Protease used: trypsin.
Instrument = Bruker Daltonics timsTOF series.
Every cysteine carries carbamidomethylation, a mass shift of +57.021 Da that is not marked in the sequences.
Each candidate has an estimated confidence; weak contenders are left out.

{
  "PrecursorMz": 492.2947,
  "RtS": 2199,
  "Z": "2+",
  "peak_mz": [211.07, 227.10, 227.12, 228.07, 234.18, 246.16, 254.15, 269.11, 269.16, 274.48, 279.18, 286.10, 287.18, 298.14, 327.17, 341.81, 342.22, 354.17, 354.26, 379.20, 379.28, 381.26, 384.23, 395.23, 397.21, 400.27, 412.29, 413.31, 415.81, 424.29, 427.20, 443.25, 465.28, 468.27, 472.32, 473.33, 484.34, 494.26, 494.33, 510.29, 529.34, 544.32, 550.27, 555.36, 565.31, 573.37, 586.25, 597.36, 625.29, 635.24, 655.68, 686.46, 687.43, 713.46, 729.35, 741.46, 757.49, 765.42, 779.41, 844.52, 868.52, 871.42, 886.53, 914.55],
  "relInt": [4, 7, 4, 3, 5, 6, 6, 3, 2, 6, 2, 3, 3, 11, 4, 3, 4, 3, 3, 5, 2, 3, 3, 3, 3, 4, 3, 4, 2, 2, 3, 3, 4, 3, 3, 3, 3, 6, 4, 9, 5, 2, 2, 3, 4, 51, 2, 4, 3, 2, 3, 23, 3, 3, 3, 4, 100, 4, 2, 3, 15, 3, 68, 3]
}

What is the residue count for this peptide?
Its length is 9 residues.

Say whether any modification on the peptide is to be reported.
No reportable modification.

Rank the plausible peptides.
PEALTLLAR, 0.99

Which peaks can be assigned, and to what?
| m/z | ion |
|---|---|
| 246.16 | y2 |
| 472.32 | y4 |
| 573.37 | y5 |
| 686.46 | y6 |
| 757.49 | y7 |
| 886.53 | y8 |
| 227.10 | b2 |
| 298.14 | b3 |
| 342.22 | y3-NH3 |
| 555.36 | y5-H2O |
| 868.52 | y8-H2O |
| 494.26 | b5-H2O |

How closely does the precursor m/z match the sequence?
Calculated m/z: 492.2978; error: -6.4 ppm.

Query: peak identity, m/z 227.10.
m/z 227.10 represents b2, namely the first 2 residues (PE), charge 1+.

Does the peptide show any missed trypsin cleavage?
None present.